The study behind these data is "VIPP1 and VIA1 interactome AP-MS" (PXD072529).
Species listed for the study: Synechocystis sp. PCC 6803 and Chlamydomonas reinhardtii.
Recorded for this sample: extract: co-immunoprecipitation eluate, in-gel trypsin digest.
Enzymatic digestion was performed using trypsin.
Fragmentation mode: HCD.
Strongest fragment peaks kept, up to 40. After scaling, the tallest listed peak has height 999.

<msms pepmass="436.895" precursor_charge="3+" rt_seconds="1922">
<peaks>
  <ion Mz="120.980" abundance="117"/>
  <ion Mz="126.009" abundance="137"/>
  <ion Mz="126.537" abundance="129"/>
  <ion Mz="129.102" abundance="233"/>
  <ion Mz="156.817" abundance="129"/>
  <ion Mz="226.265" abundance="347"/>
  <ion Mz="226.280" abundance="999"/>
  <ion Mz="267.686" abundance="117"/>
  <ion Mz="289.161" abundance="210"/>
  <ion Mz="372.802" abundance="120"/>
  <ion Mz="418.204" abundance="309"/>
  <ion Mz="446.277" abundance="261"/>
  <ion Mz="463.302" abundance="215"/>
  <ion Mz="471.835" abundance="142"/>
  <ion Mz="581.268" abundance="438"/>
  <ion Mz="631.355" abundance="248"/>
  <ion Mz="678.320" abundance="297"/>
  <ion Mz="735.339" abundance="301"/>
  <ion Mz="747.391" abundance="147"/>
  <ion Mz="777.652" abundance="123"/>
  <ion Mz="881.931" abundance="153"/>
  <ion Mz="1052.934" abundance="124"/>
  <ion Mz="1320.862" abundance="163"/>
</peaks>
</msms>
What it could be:
#1 KFVAQGPYENR	confident
PTMs: none; Elemental formula: C59H89N17O17; Calculated monoisotopic mass: 1307.6622 Da; Bonds covered: 6 of 10; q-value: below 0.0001; Protein: Vacuolar proton pump subunit B (CHLRE_02g076350v5, A8IA45); Species: Chlamydomonas reinhardtii; Observed mass: 1307.663 Da; Order taken from the database: K1-A4, N10-R11
Annotation:
ion	m/z
y2	289.16
y3	418.20
y4	581.27
y5	678.32
y6	735.34
b4	446.28
b6	631.36